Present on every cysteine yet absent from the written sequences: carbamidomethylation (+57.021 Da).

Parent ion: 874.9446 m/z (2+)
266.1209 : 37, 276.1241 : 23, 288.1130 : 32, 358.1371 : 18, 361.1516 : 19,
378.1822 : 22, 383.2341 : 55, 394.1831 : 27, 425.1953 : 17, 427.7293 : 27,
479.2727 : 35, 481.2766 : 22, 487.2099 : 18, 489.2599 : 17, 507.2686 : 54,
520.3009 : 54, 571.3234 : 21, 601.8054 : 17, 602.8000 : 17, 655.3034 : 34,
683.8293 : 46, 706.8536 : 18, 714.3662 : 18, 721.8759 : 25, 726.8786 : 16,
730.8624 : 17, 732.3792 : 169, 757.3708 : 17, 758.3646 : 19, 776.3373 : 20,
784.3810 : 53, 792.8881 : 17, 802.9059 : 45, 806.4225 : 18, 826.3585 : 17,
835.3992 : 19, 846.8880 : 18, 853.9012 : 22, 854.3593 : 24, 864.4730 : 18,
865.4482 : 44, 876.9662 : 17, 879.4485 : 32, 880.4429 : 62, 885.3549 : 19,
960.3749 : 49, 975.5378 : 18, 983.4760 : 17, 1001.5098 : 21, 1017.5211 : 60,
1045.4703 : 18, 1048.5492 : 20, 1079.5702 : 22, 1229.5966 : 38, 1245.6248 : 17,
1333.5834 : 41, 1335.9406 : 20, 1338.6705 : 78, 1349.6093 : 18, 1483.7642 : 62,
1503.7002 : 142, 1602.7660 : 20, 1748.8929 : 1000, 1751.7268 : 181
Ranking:
* HQGALYSLFPDHHVK	near certain
PTMs: none; Calculated monoisotopic mass: 1747.8794 Da; Cleavages seen: 12 of 14; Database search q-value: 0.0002; Organism: Homo sapiens; Precursor neutral mass: 1747.875 Da; Stretches of unproven order: G3-A4, P10-D11
Peak assignments:
266.1209 : 37 (b2), 276.1241 : 23 (unknown), 288.1130 : 32 (unknown), 358.1371 : 18 (unknown), 361.1516 : 19 (unknown),
378.1822 : 22 (unknown), 383.2341 : 55 (y3), 394.1831 : 27 (b4), 425.1953 : 17 (unknown), 427.7293 : 27 (unknown),
479.2727 : 35 (a5), 481.2766 : 22 (unknown), 487.2099 : 18 (unknown), 489.2599 : 17 (b5-H2O), 507.2686 : 54 (b5),
520.3009 : 54 (y4), 571.3234 : 21 (unknown), 601.8054 : 17 (unknown), 602.8000 : 17 (unknown), 655.3034 : 34 (unknown),
683.8293 : 46 (b12²⁺), 706.8536 : 18 (unknown), 714.3662 : 18 (y6-H2O), 721.8759 : 25 (unknown), 726.8786 : 16 (unknown),
730.8624 : 17 (unknown), 732.3792 : 169 (y6), 757.3708 : 17 (b7), 758.3646 : 19 (unknown), 776.3373 : 20 (unknown),
784.3810 : 53 (unknown), 792.8881 : 17 (b14-H2O²⁺), 802.9059 : 45 (unknown), 806.4225 : 18 (y14²⁺), 826.3585 : 17 (unknown),
835.3992 : 19 (unknown), 846.8880 : 18 (unknown), 853.9012 : 22 (unknown), 854.3593 : 24 (unknown), 864.4730 : 18 (unknown),
865.4482 : 44 (unknown), 876.9662 : 17 (unknown), 879.4485 : 32 (y7), 880.4429 : 62 (unknown), 885.3549 : 19 (unknown),
960.3749 : 49 (unknown), 975.5378 : 18 (unknown), 983.4760 : 17 (unknown), 1001.5098 : 21 (unknown), 1017.5211 : 60 (b9),
1045.4703 : 18 (unknown), 1048.5492 : 20 (unknown), 1079.5702 : 22 (y9), 1229.5966 : 38 (b11), 1245.6248 : 17 (unknown),
1333.5834 : 41 (unknown), 1335.9406 : 20 (unknown), 1338.6705 : 78 (y11-NH3), 1349.6093 : 18 (b12-NH3), 1483.7642 : 62 (y13),
1503.7002 : 142 (b13), 1602.7660 : 20 (b14), 1748.8929 : 1000 (parent), 1751.7268 : 181 (unknown)

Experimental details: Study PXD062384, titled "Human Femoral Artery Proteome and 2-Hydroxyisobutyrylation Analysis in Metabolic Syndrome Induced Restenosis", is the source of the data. Species sampled: Homo sapiens. The protease used was trypsin. The mass spectrometer used for acquisition was timsTOF Pro. Fragments with a clear isotope pattern were recalculated as singly charged ions.